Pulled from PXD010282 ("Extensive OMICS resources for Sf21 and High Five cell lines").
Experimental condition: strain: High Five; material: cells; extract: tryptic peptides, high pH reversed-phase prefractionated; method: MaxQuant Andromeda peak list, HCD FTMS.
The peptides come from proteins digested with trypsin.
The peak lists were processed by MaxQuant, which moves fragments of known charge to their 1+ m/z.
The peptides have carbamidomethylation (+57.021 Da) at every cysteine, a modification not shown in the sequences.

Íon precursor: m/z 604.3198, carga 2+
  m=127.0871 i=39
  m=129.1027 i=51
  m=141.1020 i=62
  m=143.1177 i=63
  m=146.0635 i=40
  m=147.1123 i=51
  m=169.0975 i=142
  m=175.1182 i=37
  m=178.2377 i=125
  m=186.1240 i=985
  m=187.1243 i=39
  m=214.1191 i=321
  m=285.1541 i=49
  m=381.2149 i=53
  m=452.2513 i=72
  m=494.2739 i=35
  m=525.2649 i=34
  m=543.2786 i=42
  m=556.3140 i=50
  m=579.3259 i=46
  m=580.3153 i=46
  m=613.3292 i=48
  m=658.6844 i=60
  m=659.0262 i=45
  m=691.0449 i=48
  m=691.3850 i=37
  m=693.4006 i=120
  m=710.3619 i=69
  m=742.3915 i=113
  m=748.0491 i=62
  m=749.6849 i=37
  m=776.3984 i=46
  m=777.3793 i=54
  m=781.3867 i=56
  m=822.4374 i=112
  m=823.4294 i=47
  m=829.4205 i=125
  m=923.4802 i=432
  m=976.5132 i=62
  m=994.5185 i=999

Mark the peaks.
y1-18 (129.1027), y1 (147.1123), a2 (186.1240), b2 (214.1191), b3 (285.1541), y3 (381.2149), y4 (452.2513), y5 (580.3153), y6 (693.4006), y7 (822.4374), y8 (923.4802), y9-18 (976.5132), y9 (994.5185)

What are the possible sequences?
NVATELQAYAK [confident, 99%]

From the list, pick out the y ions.
y1, y3, y4, y5, y6, y7, y8 and y9.

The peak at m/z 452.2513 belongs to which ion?
Ion: y4. m/z: 452.2513. Corresponds to the last 4 residues (AYAK), charge 1+.

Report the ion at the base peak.
You are looking at y9 at m/z 994.5185, which corresponds to the last 9 residues (ATELQAYAK), charge 1+.

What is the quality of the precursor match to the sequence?
Expected m/z 604.3195; deviation +0.5 ppm.